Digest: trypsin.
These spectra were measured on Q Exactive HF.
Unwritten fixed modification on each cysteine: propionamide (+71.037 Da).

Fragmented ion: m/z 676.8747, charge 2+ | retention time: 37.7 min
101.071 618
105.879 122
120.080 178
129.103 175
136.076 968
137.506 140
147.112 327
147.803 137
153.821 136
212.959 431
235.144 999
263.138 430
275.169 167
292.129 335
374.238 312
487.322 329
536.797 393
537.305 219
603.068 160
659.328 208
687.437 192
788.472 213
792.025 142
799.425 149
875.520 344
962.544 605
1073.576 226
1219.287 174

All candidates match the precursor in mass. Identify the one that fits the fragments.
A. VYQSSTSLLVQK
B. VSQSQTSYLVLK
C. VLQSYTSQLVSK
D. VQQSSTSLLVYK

A
Looking at matched b and y ions, we get 8 for A, 1 for B, 1 for C and 1 for D.

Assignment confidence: 0.99
Peak assignments:
* 235.144 = a(2)
* 136.076 = Imm-Y
* 101.071 = Imm-Q
* 962.544 = y(9)
* 263.138 = b(2)
* 536.797 = y(10)-H2O++
* 875.520 = y(8)
* 292.129 = int YQ
* 487.322 = y(4)
* 147.112 = y(1)
* 374.238 = y(3)
* 1073.576 = y(10)-NH3
* 687.437 = y(6)
* 129.103 = y(1)-H2O
* 275.169 = y(2)